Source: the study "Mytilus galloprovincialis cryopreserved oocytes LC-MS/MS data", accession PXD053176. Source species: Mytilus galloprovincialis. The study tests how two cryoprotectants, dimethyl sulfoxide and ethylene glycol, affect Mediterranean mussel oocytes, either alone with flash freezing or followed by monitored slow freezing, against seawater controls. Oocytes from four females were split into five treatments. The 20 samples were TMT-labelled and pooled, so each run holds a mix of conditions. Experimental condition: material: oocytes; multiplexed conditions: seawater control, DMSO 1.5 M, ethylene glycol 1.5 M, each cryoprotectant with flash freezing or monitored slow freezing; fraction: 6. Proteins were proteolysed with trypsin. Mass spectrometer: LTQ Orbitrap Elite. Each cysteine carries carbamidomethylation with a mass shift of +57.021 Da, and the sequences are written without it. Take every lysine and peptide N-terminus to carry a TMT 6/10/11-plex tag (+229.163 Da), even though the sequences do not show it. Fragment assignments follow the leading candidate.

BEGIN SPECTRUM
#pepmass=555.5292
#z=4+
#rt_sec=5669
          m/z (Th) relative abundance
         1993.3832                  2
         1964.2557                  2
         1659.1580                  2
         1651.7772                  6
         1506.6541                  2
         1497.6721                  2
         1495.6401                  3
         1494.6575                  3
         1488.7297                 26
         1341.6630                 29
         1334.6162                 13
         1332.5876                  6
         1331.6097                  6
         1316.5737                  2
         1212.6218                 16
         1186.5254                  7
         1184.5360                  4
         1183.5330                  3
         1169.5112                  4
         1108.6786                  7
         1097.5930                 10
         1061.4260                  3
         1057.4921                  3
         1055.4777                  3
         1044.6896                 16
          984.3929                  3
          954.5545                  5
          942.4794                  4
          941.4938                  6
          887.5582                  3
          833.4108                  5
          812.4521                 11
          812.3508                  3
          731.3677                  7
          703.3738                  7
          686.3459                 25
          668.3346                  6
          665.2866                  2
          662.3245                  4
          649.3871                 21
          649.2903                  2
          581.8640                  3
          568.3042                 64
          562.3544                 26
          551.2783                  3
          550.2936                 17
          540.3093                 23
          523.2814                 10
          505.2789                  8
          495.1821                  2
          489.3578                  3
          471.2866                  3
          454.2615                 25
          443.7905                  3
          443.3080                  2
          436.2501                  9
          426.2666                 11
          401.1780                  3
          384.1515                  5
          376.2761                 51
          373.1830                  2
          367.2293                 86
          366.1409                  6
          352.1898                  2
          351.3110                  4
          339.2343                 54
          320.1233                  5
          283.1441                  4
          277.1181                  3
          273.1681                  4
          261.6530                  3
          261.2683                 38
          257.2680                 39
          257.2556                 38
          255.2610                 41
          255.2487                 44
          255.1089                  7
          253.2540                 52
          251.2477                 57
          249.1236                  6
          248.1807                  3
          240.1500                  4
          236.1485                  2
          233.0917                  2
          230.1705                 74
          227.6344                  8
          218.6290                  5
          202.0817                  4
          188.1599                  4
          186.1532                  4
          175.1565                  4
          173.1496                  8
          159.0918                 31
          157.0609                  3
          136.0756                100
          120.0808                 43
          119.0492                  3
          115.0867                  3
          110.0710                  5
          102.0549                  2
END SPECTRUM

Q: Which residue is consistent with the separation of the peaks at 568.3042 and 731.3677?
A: Gap: 163.0635 | Match: tyrosine (Y) | Residue mass: 163.0633

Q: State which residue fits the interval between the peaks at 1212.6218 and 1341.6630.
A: The gap amounts to 129.0412; the matching residue is glutamate (E) at residue mass 129.0426.

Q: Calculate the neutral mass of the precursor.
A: Mass (neutral) 2218.088 Da, computed as (m/z − 1.00728) × 4.

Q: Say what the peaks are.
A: 376.2761 (y1); 562.3544 (y2); 649.3871 (y3); 812.4521 (y4); 941.4938 (y5); 1097.5930 (y6); 1212.6218 (y7); 1341.6630 (y8); 1488.7297 (y9); 367.2293 (b1); 454.2615 (b2); 227.6344 (b2++); 568.3042 (b3); 731.3677 (b4); 273.1681 (y2-NH3++); 662.3245 (y8-H2O++); 436.2501 (b2-H2O); 218.6290 (b2-H2O++); 550.2936 (b3-H2O); 339.2343 (a1); 426.2666 (a2); 540.3093 (a3); 703.3738 (a4); 202.0817 (SN internal); 249.1236 (FE-CO internal); 277.1181 (FE internal); 401.1780 (EDR internal); 102.0549 (immonium E); 110.0710 (immonium H); 120.0808 (immonium F); 136.0756 (immonium Y); 159.0918 (immonium W); 230.1705 (tag ion)

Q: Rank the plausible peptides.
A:
#1 HSNYFEDREYSWK, very high